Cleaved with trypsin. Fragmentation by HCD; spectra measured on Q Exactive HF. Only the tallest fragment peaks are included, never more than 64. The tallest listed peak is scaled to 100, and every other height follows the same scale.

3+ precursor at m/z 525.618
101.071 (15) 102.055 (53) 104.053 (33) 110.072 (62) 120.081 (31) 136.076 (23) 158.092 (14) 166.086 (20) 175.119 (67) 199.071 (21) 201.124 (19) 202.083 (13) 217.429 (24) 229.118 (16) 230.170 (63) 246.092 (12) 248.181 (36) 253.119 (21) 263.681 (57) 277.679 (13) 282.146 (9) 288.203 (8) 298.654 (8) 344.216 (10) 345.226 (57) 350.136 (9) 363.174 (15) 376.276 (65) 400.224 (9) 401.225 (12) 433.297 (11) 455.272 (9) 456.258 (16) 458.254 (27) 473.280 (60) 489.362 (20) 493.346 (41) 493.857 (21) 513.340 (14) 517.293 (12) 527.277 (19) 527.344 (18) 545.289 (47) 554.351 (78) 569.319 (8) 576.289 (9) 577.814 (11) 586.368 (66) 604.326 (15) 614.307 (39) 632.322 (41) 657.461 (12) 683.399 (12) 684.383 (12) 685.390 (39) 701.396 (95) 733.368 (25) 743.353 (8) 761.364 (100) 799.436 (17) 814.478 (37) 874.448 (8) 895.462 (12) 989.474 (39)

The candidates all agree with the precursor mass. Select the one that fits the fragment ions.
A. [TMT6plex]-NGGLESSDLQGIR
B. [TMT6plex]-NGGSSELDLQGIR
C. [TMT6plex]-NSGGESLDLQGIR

B
Ion types: b and y; matched: 10 for A, 14 for B and 12 for C.

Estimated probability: 99%
Ions assigned:
761.364: b6
701.396: y6
175.119: y1
586.368: y5
230.170: tag ion
473.280: y4
345.226: y3
102.055: immonium E
545.289: b4
632.322: b5
989.474: b8
614.307: b5-H2O
814.478: y7
458.254: b3
733.368: a6
527.277: b4-H2O
201.124: int LD-CO
456.258: y4-NH3
229.118: int LD
101.071: immonium Q
604.326: a5
158.092: y1-NH3
202.083: int GGS
517.293: a4
344.216: b1
455.272: y4-H2O
288.203: y2
874.448: b7
743.353: b6-H2O